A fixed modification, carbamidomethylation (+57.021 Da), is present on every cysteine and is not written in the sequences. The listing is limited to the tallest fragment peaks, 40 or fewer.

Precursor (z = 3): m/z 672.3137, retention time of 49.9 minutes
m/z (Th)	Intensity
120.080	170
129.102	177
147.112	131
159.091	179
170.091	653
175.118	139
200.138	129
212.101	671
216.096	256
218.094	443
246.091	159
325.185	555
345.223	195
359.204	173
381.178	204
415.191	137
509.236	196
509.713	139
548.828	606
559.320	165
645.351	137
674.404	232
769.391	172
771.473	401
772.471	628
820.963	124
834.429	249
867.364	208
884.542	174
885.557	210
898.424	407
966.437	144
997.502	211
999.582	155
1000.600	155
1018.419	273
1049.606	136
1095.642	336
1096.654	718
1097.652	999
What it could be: {"SQAQSCENLVEFLQSM(ox)K": "99%"}
Modified residues: oxidation on M16; Formula: C83H135N23O31S2; Precursor mass error: +2.8 ppm; Species: Caenorhabditis elegans; Observed mass: 2013.919 Da
Peaks accounted for:
| m/z | ion |
|---|---|
| 120.08 | Imm-F |
| 129.10 | y1-H2O |
| 147.11 | y1 |
| 216.10 | b2 |
| 381.18 | y3 |
| 415.19 | b4 |
| 509.24 | y4 |
| 769.39 | y6 |
| 834.43 | y7-CH4SO |
| 898.42 | y7 |
| 997.50 | y8 |
| 1018.42 | b9 |

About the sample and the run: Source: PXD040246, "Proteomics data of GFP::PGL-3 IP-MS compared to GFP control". The material is from Caenorhabditis elegans. Enzymatic digestion was performed using trypsin. Recorded with HCD fragmentation (instrument: Orbitrap Exploris 480).